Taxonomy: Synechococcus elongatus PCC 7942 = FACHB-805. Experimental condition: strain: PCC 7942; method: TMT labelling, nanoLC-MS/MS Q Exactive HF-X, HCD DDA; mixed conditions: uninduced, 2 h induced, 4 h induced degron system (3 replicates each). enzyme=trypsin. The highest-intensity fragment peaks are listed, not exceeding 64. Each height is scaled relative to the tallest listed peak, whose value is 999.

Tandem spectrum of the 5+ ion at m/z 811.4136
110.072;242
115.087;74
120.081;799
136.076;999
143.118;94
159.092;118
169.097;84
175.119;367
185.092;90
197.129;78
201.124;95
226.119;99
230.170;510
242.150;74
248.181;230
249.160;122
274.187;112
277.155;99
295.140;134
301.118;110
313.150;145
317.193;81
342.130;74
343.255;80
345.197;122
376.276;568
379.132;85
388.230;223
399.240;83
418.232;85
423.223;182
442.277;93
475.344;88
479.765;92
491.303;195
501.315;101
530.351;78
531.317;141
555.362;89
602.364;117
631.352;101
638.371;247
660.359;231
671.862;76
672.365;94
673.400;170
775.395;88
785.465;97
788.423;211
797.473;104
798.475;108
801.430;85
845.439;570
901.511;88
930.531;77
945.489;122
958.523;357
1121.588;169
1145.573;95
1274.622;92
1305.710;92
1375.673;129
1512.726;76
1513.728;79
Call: [TMT6plex]-GMLEQGIYLAPSQFEAGFTSLAHTEEDIDATLAAAR
Conf.: 0.99
Chemical formula: C176[13C]4H279N44[15N]O59S
Calculated monoisotopic mass: 4052.0040 Da
Share of listed intensity explained: 64%
Backbone bonds with an ion: 19 of 35
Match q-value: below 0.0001
Order taken from the database: G1-M2, L9-A10, P11-A22, E26-D27, I28-D29
Fragment ions:
136.076 → Y immonium
120.081 → F immonium
845.439 → b6
230.170 → cleaved tag
175.119 → y1
958.523 → b7
110.072 → H immonium
660.359 → b4
388.230 → y4
788.423 → b5
673.400 → y7
1121.588 → b8
313.150 → internal-PSQ
531.317 → b3
295.140 → internal-PSQ-18
1375.673 → y13
249.160 → internal-IY-28
602.364 → y6
501.315 → y5
277.155 → internal-IY
1145.573 → y11
201.124 → internal-SL
1305.710 → b10
1274.622 → y12
185.092 → internal-PS
901.511 → y9
418.232 → b2
169.097 → internal-AP
317.193 → y3
1513.728 → y14+i
930.531 → a7
1512.726 → y14